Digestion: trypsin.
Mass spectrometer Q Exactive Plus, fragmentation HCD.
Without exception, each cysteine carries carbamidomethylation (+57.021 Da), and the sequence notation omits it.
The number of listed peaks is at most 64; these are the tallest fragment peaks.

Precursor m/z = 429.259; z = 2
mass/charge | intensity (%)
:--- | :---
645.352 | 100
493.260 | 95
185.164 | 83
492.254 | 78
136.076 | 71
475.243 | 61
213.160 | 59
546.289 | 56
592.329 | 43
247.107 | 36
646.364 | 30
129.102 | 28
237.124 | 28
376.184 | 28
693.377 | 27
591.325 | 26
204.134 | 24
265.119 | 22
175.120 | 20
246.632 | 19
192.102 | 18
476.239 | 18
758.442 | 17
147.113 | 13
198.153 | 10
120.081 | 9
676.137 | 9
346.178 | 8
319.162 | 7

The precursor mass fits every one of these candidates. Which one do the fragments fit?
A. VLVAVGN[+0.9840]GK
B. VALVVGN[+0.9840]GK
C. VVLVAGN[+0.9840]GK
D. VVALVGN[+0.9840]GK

A, namely VLVAVGN[+0.9840]GK. Matched b and y ions by option: 8 for A, 6 for B, 6 for C and 6 for D.

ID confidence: 99%
Identified fragments:
645.352,y7
185.164,a2
213.160,b2
546.289,y6
129.102,y1-H2O
376.184,y4
204.134,y2
758.442,y8
147.113,y1
319.162,y3